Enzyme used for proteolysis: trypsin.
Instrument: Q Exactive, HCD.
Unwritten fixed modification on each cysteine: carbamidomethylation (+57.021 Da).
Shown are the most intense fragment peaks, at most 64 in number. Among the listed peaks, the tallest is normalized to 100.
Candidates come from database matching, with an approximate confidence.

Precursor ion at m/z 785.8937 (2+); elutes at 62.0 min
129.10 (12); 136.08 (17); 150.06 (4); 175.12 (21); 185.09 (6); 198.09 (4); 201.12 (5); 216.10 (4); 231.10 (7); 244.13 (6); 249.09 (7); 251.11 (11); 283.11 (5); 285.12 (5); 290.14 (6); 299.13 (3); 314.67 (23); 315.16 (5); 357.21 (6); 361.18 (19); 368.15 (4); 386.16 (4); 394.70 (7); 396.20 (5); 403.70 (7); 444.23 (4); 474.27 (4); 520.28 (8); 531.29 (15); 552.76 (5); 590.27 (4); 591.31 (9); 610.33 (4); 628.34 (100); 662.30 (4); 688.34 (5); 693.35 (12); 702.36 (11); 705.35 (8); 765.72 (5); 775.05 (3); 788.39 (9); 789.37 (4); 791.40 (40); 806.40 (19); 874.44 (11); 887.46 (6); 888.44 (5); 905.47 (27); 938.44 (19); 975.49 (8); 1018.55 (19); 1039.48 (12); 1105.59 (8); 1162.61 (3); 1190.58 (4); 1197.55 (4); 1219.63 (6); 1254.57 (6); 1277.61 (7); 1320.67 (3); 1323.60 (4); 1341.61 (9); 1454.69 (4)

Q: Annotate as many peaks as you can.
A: 136.08 imm Y, 150.06 y1+, 198.09 internal GGT-H2O, 216.10 internal GGT, 244.13 b2+, 251.11 y2+, 315.16 internal NTV, 357.21 b3+, 394.70 b7-H2O++, 403.70 b7++, 444.23 b8-H2O++, 520.28 b4+, 591.31 b5+, 702.36 b14-H2O++, 705.35 b6+, 788.39 b7-H2O+, 789.37 b7-NH3+, 806.40 b7+, 887.46 b8-H2O+, 888.44 b8-NH3+, 905.47 b8+, 1018.55 b9+, 1105.59 b10+, 1162.61 b11+, 1197.55 y12-NH3+, 1219.63 b12+, 1320.67 b13+

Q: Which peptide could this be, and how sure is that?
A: KDLYANTVLSGGTTM, probability 99%

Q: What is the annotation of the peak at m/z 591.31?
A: m/z 591.31 represents b5+, namely the first 5 residues (KDLYA), charge 1+.

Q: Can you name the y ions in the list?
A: y1 and y2.

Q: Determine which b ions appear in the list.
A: b2, b3, b4, b5, b6, b7, b8, b9, b10, b11, b12 and b13.

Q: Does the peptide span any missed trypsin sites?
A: Total missed: 1 (after K1).